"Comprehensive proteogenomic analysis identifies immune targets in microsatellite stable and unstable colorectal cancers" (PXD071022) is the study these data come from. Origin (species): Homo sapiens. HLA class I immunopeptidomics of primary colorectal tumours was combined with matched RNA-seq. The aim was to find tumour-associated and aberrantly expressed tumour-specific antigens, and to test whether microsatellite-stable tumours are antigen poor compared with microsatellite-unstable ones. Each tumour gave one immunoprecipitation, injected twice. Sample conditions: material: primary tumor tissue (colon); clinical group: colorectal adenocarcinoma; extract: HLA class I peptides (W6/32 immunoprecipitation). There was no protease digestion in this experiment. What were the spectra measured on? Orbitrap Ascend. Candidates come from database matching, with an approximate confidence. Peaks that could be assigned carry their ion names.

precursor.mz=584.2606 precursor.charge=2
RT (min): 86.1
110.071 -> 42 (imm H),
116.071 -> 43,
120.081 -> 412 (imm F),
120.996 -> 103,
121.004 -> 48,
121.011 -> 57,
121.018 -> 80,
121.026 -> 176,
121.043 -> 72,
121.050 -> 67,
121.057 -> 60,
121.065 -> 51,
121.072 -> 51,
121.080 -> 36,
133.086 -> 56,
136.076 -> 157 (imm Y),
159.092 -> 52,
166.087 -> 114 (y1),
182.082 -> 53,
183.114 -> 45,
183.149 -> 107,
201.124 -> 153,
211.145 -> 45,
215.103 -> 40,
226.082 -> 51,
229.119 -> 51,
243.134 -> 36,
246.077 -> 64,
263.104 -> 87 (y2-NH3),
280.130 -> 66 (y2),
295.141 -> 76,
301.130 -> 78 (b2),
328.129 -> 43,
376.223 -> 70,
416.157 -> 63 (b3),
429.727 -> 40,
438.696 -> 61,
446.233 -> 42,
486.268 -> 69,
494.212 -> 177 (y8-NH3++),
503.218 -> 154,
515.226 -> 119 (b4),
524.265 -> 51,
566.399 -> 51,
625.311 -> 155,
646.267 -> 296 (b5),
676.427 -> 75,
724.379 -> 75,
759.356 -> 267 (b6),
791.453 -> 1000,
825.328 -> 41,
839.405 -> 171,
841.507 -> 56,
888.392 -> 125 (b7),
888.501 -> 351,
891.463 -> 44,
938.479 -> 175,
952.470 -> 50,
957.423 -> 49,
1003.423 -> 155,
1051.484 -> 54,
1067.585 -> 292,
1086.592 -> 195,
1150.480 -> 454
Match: YHDVMLENF (99%)
PTMs: none; Calculated monoisotopic mass: 1166.5066 Da; Precursor error: +0.0 ppm; Matched intensity: 26%; Measured neutral mass: 1166.507 Da